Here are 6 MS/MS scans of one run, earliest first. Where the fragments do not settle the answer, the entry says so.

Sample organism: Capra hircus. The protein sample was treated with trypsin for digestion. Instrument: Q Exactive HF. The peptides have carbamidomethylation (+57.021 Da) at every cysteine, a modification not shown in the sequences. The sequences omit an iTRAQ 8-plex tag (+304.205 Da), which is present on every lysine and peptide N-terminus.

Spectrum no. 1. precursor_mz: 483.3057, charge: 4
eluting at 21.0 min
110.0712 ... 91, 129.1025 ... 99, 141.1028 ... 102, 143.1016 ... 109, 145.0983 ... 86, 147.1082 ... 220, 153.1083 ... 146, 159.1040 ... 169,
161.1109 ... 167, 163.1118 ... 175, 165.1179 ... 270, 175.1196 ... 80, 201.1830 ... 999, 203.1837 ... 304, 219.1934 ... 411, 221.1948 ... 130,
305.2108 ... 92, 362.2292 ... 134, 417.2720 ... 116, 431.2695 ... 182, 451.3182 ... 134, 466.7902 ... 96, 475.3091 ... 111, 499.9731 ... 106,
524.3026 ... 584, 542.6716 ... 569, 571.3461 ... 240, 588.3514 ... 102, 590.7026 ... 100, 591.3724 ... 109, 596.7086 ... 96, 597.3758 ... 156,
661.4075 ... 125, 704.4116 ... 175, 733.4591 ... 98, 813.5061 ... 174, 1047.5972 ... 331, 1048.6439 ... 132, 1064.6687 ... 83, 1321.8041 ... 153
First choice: unidentified

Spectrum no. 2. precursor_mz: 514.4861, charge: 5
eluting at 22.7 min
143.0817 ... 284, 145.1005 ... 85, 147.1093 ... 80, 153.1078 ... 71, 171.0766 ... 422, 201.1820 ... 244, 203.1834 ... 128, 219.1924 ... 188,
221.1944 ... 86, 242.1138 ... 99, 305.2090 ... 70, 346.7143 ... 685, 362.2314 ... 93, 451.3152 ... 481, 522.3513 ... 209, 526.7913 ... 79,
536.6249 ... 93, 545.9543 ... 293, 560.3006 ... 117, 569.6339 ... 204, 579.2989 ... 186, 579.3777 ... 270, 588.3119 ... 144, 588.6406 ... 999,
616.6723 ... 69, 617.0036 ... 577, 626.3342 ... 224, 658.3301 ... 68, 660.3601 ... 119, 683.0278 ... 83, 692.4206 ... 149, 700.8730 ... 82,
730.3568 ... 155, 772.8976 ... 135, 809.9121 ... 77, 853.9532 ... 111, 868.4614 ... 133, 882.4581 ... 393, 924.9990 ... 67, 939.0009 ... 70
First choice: unidentified

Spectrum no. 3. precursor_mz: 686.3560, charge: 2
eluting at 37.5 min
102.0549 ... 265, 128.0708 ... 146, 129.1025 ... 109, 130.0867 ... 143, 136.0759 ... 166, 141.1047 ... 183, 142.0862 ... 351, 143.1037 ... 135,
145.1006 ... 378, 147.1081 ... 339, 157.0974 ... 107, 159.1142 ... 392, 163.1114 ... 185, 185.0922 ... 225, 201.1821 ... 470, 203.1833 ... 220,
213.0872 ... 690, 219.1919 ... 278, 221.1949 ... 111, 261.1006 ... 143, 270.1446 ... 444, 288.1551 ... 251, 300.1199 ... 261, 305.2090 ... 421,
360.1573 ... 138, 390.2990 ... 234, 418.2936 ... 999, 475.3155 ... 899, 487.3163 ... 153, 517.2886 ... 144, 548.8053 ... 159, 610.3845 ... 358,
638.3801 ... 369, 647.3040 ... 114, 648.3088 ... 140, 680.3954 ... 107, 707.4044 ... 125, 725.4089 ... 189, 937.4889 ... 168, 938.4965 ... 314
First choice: unknown

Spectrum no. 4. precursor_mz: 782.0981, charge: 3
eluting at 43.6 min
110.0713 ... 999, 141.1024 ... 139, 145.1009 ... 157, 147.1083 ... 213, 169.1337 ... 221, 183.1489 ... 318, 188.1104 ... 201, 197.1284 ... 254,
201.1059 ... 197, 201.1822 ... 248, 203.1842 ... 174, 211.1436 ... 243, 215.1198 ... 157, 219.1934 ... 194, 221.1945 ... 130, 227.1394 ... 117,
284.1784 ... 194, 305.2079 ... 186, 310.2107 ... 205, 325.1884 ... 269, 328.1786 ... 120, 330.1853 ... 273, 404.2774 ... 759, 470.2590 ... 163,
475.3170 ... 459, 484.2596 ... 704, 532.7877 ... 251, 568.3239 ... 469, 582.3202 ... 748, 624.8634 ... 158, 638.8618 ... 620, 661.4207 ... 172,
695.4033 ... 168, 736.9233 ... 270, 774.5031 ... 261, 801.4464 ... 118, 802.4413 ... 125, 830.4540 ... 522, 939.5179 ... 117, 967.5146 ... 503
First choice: no reliable match

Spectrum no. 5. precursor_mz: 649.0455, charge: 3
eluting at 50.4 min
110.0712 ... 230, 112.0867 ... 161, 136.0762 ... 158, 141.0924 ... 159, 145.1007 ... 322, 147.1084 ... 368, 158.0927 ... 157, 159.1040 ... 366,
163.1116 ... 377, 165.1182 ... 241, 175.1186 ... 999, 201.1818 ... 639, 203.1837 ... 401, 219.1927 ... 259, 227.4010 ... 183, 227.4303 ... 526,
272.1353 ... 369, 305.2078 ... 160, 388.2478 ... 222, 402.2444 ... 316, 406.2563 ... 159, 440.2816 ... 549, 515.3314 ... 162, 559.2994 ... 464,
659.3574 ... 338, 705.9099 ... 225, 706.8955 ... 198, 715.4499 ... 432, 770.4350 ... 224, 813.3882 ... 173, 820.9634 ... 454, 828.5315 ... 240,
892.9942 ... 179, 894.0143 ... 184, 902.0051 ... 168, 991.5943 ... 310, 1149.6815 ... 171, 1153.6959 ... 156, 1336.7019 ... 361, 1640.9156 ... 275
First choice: no peptide assigned

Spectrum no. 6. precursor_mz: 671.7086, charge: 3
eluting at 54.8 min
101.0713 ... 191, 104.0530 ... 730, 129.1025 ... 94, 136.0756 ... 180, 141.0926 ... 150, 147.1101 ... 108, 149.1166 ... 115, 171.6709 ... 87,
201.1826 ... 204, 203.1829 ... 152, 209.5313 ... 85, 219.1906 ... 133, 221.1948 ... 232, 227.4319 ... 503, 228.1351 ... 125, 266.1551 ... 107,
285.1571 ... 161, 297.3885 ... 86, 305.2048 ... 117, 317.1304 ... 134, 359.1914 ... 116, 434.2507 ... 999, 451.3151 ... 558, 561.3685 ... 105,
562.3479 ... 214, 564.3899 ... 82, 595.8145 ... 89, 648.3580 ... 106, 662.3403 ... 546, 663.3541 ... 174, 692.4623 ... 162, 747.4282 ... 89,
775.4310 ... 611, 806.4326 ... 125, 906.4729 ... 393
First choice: EPMLMVQGMLQK, probable, 95%
Modified residues: only the fixed ones; Mass error: -2.1 ppm; Source protein: Mitochondrial intermediate peptidase (MIPEP, A0A452FK92)
Annotated peaks: 101.07 = Q immonium, 104.05 = M immonium, 228.14 = internal VQ, 285.16 = internal VQG, 434.25 = b1, 451.32 = y1, 562.35 = y2-NH3, 662.34 = b3, 692.46 = y3, 775.43 = b4, 906.47 = b5